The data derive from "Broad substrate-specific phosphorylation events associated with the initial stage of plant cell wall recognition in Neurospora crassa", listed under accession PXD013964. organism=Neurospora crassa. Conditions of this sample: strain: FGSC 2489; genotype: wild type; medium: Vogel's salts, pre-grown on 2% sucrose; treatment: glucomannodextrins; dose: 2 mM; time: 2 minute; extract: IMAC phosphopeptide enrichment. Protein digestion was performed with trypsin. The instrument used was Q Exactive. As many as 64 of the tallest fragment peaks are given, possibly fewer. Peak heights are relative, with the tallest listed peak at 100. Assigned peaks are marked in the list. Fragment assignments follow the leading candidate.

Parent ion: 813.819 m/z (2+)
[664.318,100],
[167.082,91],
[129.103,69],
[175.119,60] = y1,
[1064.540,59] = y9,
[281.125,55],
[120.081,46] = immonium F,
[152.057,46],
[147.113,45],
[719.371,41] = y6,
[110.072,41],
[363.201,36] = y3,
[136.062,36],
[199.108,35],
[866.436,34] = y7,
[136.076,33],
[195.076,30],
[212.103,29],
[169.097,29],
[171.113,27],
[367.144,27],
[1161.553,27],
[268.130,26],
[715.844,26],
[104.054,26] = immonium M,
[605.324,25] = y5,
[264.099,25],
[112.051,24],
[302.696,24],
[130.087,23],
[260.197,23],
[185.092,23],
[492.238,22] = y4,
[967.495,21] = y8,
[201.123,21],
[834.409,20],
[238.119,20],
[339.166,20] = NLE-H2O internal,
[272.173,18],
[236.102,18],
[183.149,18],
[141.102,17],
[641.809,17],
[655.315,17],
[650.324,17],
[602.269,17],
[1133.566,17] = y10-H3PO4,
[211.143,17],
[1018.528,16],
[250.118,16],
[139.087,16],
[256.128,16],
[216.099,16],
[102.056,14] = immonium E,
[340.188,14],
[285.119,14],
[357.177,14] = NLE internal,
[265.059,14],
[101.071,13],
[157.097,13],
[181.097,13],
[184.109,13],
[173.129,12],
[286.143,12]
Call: MS(ph)PS(ph)PTFNLESTR
Probability correct: 0.99
Monoisotopic mass: 1625.6198 Da; Explained intensity: 25%; From protein: RNA polymerase II holoenzyme cyclin-like subunit (NCU11252, A7UW89); Observed mass: 1625.623 Da; Order taken from the database: M1-S4, S11-T12